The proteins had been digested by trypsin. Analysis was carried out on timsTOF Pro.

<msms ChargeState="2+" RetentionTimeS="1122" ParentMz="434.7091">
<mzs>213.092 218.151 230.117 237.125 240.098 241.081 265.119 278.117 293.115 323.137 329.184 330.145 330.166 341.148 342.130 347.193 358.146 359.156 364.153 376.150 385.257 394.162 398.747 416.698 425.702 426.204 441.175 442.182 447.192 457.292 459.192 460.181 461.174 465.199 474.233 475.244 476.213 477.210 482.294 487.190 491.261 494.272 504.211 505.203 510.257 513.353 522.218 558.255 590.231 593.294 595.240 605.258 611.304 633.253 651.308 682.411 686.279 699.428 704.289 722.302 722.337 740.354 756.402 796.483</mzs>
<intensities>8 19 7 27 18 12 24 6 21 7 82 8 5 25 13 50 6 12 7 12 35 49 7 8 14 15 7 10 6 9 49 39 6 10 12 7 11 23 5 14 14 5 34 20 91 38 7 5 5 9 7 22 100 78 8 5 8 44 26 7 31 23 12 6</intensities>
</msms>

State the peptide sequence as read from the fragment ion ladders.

Neutral precursor mass: 867.404 Da, from m/z 434.7091 at charge 2+.

y ions: C-terminus first, starting mass water plus a proton (19.018):
y2 218.151: +199.133 = a gap consistent with A + K
y3 347.193: +129.042 = E
y4 510.257: +163.064 = Y
y5 611.304: +101.047 = T
y6 740.354: +129.050 = E
How far from the last y ion to MH+? 128.06 = Q

Stepping through the b ions from the N-terminus, beginning from a proton (1.007):
b 359.156: +358.149 = a stretch of undetermined residues
b 522.218: +163.062 = Y
b 722.302: +200.084 = a gap consistent with A + E
Whole peptide (MH+, less water) minus the last b ion: 128.10 = K

Joining the ladders at b 722.302 and y 218.151: 71.03 = A

Calculated mass 867.397 Da; matched peptide QETYEAK.

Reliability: almost certain
Explained peaks: 611.304 y5 | 510.257 y4 | 329.184 y3-H2O | 633.253 b5-H2O | 347.193 y3 | 394.162 int ETY | 504.211 b4-H2O | 722.337 y6-H2O | 237.125 int TY-CO | 704.289 b6-H2O | 341.148 b3-H2O | 265.119 int TY | 740.354 y6 | 293.115 int YE | 218.151 y2 | 240.098 b2-H2O | 426.204 prec-H2O++ isotope | 425.702 prec-H2O++ | 342.130 b3-NH3 | 359.156 b3 | 376.150 int ETY-H2O | 241.081 b2-NH3 | 465.199 int TYEA | 593.294 y5-H2O | 230.117 a2 | 364.153 int YEA | 522.218 b4 | 722.302 b6 | 330.166 y3-NH3